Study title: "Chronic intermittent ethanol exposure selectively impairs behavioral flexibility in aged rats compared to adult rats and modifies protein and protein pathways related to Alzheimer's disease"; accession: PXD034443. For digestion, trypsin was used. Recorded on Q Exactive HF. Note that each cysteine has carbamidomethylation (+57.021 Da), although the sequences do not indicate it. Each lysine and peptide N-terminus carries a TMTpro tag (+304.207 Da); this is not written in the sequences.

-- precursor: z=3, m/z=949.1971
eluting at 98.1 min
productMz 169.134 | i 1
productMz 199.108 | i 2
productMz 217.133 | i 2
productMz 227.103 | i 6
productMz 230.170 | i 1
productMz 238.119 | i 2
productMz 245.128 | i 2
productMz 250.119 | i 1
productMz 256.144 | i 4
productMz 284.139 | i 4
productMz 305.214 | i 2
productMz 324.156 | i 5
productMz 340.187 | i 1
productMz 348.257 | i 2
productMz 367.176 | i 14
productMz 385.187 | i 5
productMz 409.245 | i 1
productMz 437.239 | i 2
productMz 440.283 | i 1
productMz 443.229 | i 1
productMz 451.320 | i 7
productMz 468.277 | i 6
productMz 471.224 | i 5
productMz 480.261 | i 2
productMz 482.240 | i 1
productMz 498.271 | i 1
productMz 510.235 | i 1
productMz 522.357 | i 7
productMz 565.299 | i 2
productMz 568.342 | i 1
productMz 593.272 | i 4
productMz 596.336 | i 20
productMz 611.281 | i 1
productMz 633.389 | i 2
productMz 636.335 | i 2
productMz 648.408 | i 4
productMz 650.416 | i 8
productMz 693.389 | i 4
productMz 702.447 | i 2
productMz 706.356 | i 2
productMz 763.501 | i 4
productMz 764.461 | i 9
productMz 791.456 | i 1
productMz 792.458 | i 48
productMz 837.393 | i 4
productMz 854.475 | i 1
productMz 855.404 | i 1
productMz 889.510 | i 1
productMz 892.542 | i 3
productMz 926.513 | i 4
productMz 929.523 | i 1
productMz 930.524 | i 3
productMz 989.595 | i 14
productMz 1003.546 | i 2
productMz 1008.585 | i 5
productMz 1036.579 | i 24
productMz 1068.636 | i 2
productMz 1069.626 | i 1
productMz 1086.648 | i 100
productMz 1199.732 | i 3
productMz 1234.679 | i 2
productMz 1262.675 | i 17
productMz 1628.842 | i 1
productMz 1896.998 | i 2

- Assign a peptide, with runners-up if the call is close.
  {"YQPVPFPEPWTLPPEIQAK": 0.99}

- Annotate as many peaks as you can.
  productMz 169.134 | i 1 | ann ?
productMz 199.108 | i 2 | ann int PE-CO
productMz 217.133 | i 2 | ann int PF-CO
productMz 227.103 | i 6 | ann int PE
productMz 230.170 | i 1 | ann ?
productMz 238.119 | i 2 | ann ?
productMz 245.128 | i 2 | ann int PF
productMz 250.119 | i 1 | ann ?
productMz 256.144 | i 4 | ann int PW-CO
productMz 284.139 | i 4 | ann int PW
productMz 305.214 | i 2 | ann tag ion
productMz 324.156 | i 5 | ann int PEP
productMz 340.187 | i 1 | ann int PEI
productMz 348.257 | i 2 | ann ?
productMz 367.176 | i 14 | ann int PWT-H2O
productMz 385.187 | i 5 | ann int PWT
productMz 409.245 | i 1 | ann int TLPP
productMz 437.239 | i 2 | ann int LPPE
productMz 440.283 | i 1 | ann a1
productMz 443.229 | i 1 | ann ?
productMz 451.320 | i 7 | ann y1
productMz 468.277 | i 6 | ann b1
productMz 471.224 | i 5 | ann int PFPE
productMz 480.261 | i 2 | ann ?
productMz 482.240 | i 1 | ann ?
productMz 498.271 | i 1 | ann int PWTL
productMz 510.235 | i 1 | ann int PEPW
productMz 522.357 | i 7 | ann y2
productMz 565.299 | i 2 | ann int PPEIQ
productMz 568.342 | i 1 | ann a2
productMz 593.272 | i 4 | ann ?
productMz 596.336 | i 20 | ann b2
productMz 611.281 | i 1 | ann int PEPWT
productMz 633.389 | i 2 | ann y3-NH3
productMz 636.335 | i 2 | ann int PPEIQA
productMz 648.408 | i 4 | ann ?
productMz 650.416 | i 8 | ann y3
productMz 693.389 | i 4 | ann b3
productMz 702.447 | i 2 | ann ?
productMz 706.356 | i 2 | ann ?
productMz 763.501 | i 4 | ann y4
productMz 764.461 | i 9 | ann a4
productMz 791.456 | i 1 | ann ?
productMz 792.458 | i 48 | ann b4
productMz 837.393 | i 4 | ann ?
productMz 854.475 | i 1 | ann ?
productMz 855.404 | i 1 | ann ?
productMz 889.510 | i 1 | ann b5
productMz 892.542 | i 3 | ann y5
productMz 926.513 | i 4 | ann ?
productMz 929.523 | i 1 | ann ?
productMz 930.524 | i 3 | ann ?
productMz 989.595 | i 14 | ann y6
productMz 1003.546 | i 2 | ann ?
productMz 1008.585 | i 5 | ann a6
productMz 1036.579 | i 24 | ann b6
productMz 1068.636 | i 2 | ann y7-H2O
productMz 1069.626 | i 1 | ann y7-NH3
productMz 1086.648 | i 100 | ann y7
productMz 1199.732 | i 3 | ann y8
productMz 1234.679 | i 2 | ann a8
productMz 1262.675 | i 17 | ann b8
productMz 1628.842 | i 1 | ann b11-H2O
productMz 1896.998 | i 2 | ann ?

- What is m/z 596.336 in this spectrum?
  m/z 596.336 represents b2, namely the first 2 residues (YQ), charge 1+.

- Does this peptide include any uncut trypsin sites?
  None.